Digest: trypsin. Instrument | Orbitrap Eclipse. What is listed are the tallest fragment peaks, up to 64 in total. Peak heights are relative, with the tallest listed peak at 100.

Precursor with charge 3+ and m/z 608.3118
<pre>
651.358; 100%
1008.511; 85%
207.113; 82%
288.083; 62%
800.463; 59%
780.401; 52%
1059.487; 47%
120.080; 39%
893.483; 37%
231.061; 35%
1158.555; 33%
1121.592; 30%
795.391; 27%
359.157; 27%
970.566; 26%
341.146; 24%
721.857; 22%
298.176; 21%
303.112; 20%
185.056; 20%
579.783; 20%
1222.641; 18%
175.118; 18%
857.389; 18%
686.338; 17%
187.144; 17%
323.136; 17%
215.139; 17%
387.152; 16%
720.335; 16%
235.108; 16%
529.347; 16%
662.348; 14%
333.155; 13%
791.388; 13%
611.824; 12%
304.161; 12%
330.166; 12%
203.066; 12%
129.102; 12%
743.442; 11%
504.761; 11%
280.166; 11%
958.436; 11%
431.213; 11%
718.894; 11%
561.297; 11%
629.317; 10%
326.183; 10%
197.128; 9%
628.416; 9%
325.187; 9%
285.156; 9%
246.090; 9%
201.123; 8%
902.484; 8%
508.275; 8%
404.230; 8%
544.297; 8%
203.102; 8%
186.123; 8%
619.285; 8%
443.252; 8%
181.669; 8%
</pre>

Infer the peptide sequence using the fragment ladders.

At charge 3+, a precursor m/z of 608.3118 gives a neutral mass of 1821.914 Da.

Reading from the C-terminal end, the y series starts at water plus a proton (19.018):
y1 175.118: +156.100 = R
y 651.358: +476.240 = an unresolved gap
y 780.401: +129.043 = E
y 893.483: +113.082 = L/I
y 1008.511: +115.028 = D
y 1121.592: +113.081 = L/I
y 1222.641: +101.049 = T
Remainder from the last y ion to MH+: 600.28 = an unresolved gap

Here is the b series, read from the N-terminus and starting from a proton (1.007):
b2 231.061: +230.054 = a mass that would fit D + D
b3 288.083: +57.022 = G
b4 387.152: +99.069 = V

Between the cleavages of b 387.152 and y 1222.641, by the precursor mass: 214.14 = a gap that could be L/I + T

Combined: <230.054>GV<214.14>TLDLE<476.240>R. These steps give only the mass of each gap. Leu and Ile weigh the same, so both are written L.

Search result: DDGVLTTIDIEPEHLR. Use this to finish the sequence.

230.054 Da is DD, whose residues add up to 230.054.
214.14 Da is LT, whose residues add up to 214.132.
476.240 Da is PEHL, whose residues add up to 476.238.
The whole peptide comes to 1821.911 Da, against 1821.914 measured.

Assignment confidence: 99%
Fragment annotation: y1 = 175.118 | a2 = 203.066 | b2 = 231.061 | b3 = 288.083 | y5^2+ = 326.183 | internal TID = 330.166 | a4 = 359.157 | b4 = 387.152 | internal TTID = 431.213 | internal TIDI = 443.252 | y8^2+ = 504.761 | y9^2+ = 561.297 | y10^2+ = 611.824 | y5 = 651.358 | y11^2+ = 662.348 | y12^2+ = 718.894 | y6 = 780.401 | y7 = 893.483 | y8 = 1008.511 | y9 = 1121.592 | y10 = 1222.641
Probable second peptide in the scan: MNGLGDVLAVAR/2 at m/z 608.33, with b2 = 246.090 | b3 = 303.112 | y5 = 529.347 | y6 = 628.416 | y7 = 743.442 | y8 = 800.463 | y10 = 970.566